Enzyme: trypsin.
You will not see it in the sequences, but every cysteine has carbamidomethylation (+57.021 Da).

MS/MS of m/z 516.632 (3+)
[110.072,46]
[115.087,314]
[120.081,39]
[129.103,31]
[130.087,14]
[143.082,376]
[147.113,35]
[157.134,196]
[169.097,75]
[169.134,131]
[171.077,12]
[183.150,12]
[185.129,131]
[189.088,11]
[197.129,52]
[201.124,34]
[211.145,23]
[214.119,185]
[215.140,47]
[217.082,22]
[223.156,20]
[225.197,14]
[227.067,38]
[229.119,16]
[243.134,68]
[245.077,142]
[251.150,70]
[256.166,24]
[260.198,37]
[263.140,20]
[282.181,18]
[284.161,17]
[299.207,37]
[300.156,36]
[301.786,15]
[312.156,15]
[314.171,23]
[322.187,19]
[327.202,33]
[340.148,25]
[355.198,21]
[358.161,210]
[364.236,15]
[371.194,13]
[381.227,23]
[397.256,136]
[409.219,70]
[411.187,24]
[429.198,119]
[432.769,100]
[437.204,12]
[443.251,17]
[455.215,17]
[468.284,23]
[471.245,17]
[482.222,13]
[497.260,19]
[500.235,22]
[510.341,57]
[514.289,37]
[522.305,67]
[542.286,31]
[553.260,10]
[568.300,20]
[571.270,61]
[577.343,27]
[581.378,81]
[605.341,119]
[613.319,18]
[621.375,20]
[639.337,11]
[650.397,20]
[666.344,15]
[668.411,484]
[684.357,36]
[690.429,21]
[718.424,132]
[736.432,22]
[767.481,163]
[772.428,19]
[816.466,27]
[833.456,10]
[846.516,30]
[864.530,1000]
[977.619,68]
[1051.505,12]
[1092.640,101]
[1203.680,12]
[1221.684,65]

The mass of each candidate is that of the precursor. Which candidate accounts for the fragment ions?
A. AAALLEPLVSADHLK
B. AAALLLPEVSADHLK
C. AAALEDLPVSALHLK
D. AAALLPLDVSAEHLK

C, that is, AAALEDLPVSALHLK.

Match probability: 0.99
Labelled peaks:
  864.530 y8
  668.411 y6
  143.082 b2
  115.087 a2
  358.161 internal LED
  157.134 internal AL-CO
  214.119 b3
  767.481 y7
  245.077 internal ED
  397.256 y3
  185.129 internal AL
  169.134 internal PV-CO
  429.198 internal ALED
  605.341 internal PVSALH
  1092.640 y10
  432.769 y8(2+)
  581.378 y5
  409.219 internal SALH
  251.150 internal LH
  243.134 internal LE
  977.619 y9
  1221.684 y11
  571.270 b6
  510.341 y4
  197.129 internal PV
  215.140 internal LE-CO
  110.072 imm H
  227.067 internal ED-H2O
  299.207 a4
  260.198 y2
  684.357 b7
  147.113 y1
  201.124 internal DL-CO
  327.202 b4
  129.103 y1-H2O
  846.516 y8-H2O
  340.148 internal LED-H2O
  256.166 internal AAL
  211.145 internal LP
  314.171 internal ALE
  468.284 internal PVSAL
  217.082 internal ED-CO
  355.198 internal PVSA
  223.156 internal LH-CO
  650.397 y6-H2O
  322.187 internal ALH
  284.161 internal PVS
  455.215 internal EDLP
  471.245 internal LEDL
  229.119 internal DL
  364.236 internal LHL
  666.344 b7-H2O
  130.087 y1-NH3
  183.150 internal LP-CO
  1203.680 y11-H2O
  553.260 b6-H2O